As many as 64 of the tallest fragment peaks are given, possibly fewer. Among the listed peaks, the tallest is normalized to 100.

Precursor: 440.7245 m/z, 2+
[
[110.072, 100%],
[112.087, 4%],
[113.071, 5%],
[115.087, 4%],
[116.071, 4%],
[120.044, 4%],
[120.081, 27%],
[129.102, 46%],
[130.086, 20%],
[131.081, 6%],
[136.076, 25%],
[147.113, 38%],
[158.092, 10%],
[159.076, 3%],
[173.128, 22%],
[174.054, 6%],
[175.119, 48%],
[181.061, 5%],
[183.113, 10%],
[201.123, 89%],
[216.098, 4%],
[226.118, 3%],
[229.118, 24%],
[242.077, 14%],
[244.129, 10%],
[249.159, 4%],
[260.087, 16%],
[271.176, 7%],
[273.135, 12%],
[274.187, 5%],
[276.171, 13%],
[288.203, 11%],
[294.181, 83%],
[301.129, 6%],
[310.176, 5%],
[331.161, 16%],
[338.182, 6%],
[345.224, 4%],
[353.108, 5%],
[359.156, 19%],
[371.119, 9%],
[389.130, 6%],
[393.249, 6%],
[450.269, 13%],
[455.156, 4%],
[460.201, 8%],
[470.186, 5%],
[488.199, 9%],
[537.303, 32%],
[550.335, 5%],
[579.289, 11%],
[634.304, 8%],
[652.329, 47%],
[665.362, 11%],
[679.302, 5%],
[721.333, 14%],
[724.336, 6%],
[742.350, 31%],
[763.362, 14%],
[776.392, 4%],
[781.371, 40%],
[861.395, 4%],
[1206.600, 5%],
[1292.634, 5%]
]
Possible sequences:
1. VEDSGVFK (prob. 0.99)
Mods: none
Elemental formula: C39H61N9O14
Monoisotopic mass: 879.4338 Da
Backbone bonds with an ion: 7 of 7
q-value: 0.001
Order not shown by the fragments: none
Ions assigned:
[
[110.072, 100%] ?,
[112.087, 4%] ?,
[113.071, 5%] ?,
[115.087, 4%] ?,
[116.071, 4%] ?,
[120.044, 4%] ?,
[120.081, 27%] Imm-F,
[129.102, 46%] y1-H2O,
[130.086, 20%] y1-NH3,
[131.081, 6%] ?,
[136.076, 25%] ?,
[147.113, 38%] y1,
[158.092, 10%] ?,
[159.076, 3%] ?,
[173.128, 22%] ?,
[174.054, 6%] ?,
[175.119, 48%] ?,
[181.061, 5%] ?,
[183.113, 10%] ?,
[201.123, 89%] a2,
[216.098, 4%] ?,
[226.118, 3%] int. SGV-H2O,
[229.118, 24%] b2,
[242.077, 14%] int. DSG-H2O,
[244.129, 10%] int. SGV,
[249.159, 4%] ?,
[260.087, 16%] int. DSG,
[271.176, 7%] ?,
[273.135, 12%] ?,
[274.187, 5%] ?,
[276.171, 13%] y2-H2O,
[288.203, 11%] ?,
[294.181, 83%] y2,
[301.129, 6%] ?,
[310.176, 5%] ?,
[331.161, 16%] ?,
[338.182, 6%] ?,
[345.224, 4%] ?,
[353.108, 5%] ?,
[359.156, 19%] int. DSGV,
[371.119, 9%] ?,
[389.130, 6%] int. EDSG,
[393.249, 6%] y3,
[450.269, 13%] y4,
[455.156, 4%] ?,
[460.201, 8%] a5,
[470.186, 5%] b5-H2O,
[488.199, 9%] b5,
[537.303, 32%] y5,
[550.335, 5%] ?,
[579.289, 11%] ?,
[634.304, 8%] ?,
[652.329, 47%] y6,
[665.362, 11%] ?,
[679.302, 5%] ?,
[721.333, 14%] ?,
[724.336, 6%] ?,
[742.350, 31%] ?,
[763.362, 14%] y7-H2O,
[776.392, 4%] ?,
[781.371, 40%] y7,
[861.395, 4%] ?,
[1206.600, 5%] ?,
[1292.634, 5%] ?
]

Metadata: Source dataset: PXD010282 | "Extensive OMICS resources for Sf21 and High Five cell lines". The study's record names Spodoptera frugiperda and Trichoplusia ni. Sample conditions: strain: Sf21; material: cells; extract: tryptic peptides, high pH reversed-phase prefractionated; method: MaxQuant Andromeda peak list, HCD FTMS. enzyme=trypsin. Fragments with a clear isotope pattern were recalculated as singly charged ions.